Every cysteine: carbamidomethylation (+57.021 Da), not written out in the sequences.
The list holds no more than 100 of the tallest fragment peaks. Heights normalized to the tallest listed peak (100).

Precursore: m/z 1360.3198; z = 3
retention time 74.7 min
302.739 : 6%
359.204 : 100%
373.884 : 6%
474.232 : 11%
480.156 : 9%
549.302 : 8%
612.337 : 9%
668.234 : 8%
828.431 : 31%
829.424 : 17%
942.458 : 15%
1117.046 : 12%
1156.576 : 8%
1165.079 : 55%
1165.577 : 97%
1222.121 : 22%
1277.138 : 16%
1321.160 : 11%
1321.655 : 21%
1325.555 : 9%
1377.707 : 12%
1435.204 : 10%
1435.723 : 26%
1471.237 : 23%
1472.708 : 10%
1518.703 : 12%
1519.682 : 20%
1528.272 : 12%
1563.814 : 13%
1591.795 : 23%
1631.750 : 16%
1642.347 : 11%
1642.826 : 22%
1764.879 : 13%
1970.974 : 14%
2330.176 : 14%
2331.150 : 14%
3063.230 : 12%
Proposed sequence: STCGFDETGALADIAQIPEGSTILLHACAHNPTGVDPSR, 90%
Mods: only the fixed ones
Formula: C172H272N50O61S2
Error: +5.3 ppm
Cleavages seen: 11 of 38
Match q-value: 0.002
Precursor neutral mass: 4077.938 Da
Peak assignments: 359.204 = y(3) | 474.232 = y(4) | 480.156 = internal-CGFD | 668.234 = b(6) | 828.431 = y(8) | 942.458 = y(9) | 1156.576 = y(22)-NH3^2 | 1165.079 = y(22)^2 | 1165.577 = y(22)^2 13C | 1277.138 = y(24)-NH3^2 | 1321.160 = y(25)^2 | 1321.655 = y(25)^2 13C | 1325.555 = b(13) | 1377.707 = y(26)^2 | 1435.204 = y(27)^2 | 1518.703 = y(14) | 1631.750 = y(15)

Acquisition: The enzyme used for digestion was trypsin. Precursor fragmentation: HCD.